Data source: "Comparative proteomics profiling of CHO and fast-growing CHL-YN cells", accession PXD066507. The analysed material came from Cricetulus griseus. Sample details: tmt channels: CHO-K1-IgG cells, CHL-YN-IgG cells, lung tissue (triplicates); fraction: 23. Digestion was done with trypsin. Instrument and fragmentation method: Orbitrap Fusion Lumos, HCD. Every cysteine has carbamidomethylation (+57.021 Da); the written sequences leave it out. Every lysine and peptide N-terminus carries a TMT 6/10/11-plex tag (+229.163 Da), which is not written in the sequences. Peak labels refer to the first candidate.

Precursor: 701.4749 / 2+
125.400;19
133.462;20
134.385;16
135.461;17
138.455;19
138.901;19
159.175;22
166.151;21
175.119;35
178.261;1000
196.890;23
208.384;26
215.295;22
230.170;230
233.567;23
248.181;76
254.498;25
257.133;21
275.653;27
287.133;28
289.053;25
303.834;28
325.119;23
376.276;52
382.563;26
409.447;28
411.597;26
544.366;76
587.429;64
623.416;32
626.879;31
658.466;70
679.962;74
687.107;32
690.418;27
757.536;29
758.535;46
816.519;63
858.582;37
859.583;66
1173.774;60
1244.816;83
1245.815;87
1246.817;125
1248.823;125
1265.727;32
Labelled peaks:
376.276 y1
544.366 y3
587.429 b1
658.466 b2
757.536 b3
858.582 b4
230.170 cleaved tag
Putative peptide: KAVTPAK
Confidence in the match: 0.90
Molecular formula: C56[13C]12H119N12[15N]3O15 | Calculated mass: 1400.9324 Da | Matched intensity: 18% | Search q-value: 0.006 | Precursor neutral mass: 1400.935 Da